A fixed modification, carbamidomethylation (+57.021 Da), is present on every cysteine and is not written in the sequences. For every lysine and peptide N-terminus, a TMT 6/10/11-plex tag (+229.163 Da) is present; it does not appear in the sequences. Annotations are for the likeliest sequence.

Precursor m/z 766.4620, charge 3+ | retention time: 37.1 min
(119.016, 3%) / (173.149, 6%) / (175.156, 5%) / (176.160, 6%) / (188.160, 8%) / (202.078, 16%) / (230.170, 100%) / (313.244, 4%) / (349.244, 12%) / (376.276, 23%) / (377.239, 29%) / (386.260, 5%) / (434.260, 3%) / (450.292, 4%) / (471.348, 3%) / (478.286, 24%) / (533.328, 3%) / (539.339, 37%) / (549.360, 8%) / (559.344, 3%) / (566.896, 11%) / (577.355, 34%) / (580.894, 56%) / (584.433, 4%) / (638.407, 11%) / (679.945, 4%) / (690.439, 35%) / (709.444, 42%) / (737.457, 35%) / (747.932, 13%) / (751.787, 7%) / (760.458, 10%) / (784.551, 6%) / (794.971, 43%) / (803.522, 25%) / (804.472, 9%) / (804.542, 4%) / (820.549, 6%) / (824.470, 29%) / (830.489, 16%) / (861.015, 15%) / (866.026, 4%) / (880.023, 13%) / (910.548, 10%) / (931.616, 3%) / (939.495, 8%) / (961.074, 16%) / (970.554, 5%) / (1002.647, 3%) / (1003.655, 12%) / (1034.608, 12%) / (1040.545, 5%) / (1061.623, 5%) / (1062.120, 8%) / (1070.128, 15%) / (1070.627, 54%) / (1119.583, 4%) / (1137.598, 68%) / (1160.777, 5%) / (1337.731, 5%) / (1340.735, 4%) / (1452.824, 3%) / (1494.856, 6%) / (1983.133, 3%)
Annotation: 230.170 -> tag ion | 349.244 -> a1+ | 376.276 -> y1+ | 377.239 -> b1+ | 450.292 -> a2+ | 471.348 -> IK internal | 478.286 -> b2+ | 539.339 -> y2+ | 549.360 -> a3+ | 559.344 -> b3-H2O+ | 577.355 -> b3+ | 580.894 -> b6++ | 584.433 -> IIK internal | 638.407 -> y3+ | 679.945 -> b8++ | 690.439 -> b4+ | 709.444 -> y4+ | 737.457 -> b9++ | 747.932 -> y9++ | 760.458 -> parent-H2O+++ | 794.971 -> b10++ | 803.522 -> b5+ | 804.472 -> y10++ | 824.470 -> y5+ | 830.489 -> b11++ | 861.015 -> y11++ | 880.023 -> b12++ | 910.548 -> y12++ | 939.495 -> y6+ | 961.074 -> y13++ | 1040.545 -> y7+ | 1119.583 -> y8-H2O+ | 1137.598 -> y8+ | 1160.777 -> b6+ | 1494.856 -> y9+
Peptide call: FTVIIKPTDDAVYK
Certainty: 0.99
PTMs: only the fixed ones
Calculated monoisotopic mass: 2296.3651 Da
Explained intensity: 77%
Bond coverage: 13 of 13
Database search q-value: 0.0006
Precursor neutral mass: 2296.364 Da
Residues whose order the peaks leave open: none

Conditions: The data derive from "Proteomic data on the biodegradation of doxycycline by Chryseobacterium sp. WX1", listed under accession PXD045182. Source organism: Chryseobacterium sp. P567. Sample conditions: strain: WX1; material: cells; time: 24 h; medium: doxycycline degradation medium. Cleaved with trypsin. The instrument was Orbitrap Exploris 480, and the fragmentation method was HCD.